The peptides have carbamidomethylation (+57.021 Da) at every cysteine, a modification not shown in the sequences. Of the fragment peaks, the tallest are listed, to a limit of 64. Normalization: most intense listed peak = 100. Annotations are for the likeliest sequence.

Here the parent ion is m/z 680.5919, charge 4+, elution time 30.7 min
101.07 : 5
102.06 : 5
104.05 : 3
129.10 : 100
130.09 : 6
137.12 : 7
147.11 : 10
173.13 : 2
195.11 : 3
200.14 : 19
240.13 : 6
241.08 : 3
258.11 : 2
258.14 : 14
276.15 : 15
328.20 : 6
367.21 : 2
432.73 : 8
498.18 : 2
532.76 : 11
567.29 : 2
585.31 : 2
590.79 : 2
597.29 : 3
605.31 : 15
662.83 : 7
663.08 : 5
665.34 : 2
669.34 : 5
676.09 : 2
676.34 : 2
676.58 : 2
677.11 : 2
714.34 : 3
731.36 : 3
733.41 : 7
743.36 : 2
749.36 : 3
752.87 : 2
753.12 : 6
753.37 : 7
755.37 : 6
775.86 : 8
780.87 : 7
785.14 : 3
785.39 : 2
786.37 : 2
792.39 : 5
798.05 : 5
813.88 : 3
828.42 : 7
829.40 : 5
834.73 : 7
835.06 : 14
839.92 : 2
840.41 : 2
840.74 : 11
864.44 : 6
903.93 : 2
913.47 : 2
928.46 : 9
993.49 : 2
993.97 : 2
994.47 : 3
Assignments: y1 +K at 147.11, y2 +E at 276.15, y5 +SLE at 605.31, y6 +K at 733.41, y6^2+ at 367.21, y7 +M at 864.44, y7^2+ at 432.73, y8 +E at 993.49, y9^2+ +A at 532.76, y13^2+ at 775.86, y14^2+ +K at 839.92, y15^2+ +Q at 903.93, y17^3+ +AK at 669.34, y20^3+ +EQE at 798.05, y21^3+ +Q at 840.74, y22^4+ +K at 662.83, b2 +AK at 200.14, b3 +Q at 328.20, b6 +EQE at 714.34, b7 +A at 785.39, b8 +K at 913.47, b10^2+ +QK at 585.31, b14^2+ at 828.42, b16^2+ +AE at 928.46, b17^2+ +M at 993.97, y1-H2O at 129.10, y1-NH3 at 130.09, y2-H2O at 258.14, b5-H2O at 567.29, p-H2O^4+ at 676.09, p-NH3^4+ at 676.34, QE internal at 258.11, imm(Q) at 101.07, imm(E) at 102.06, imm(M) at 104.05, y22^4+ isotope at 663.08, b17^2+ isotope at 994.47
Best match: AKQEQEAKQKLEEDAEMKSLEEK
Reliability: secure
Elemental formula: C113H191N31O44S; Calculated monoisotopic mass: 2718.3382 Da; Intensity explained: 74%; Protein's organism: Homo sapiens; Observed mass: 2718.338 Da

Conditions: In terms of species, the sample is from Homo sapiens. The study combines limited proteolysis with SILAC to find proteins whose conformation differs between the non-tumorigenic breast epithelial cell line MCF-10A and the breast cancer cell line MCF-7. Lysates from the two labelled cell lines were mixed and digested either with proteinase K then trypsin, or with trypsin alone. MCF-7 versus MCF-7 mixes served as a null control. The sample: material: cell lysate; method: SILAC, Q Exactive; silac pair: MCF-10A vs MCF-7. Digested with trypsin. These are HCD spectra.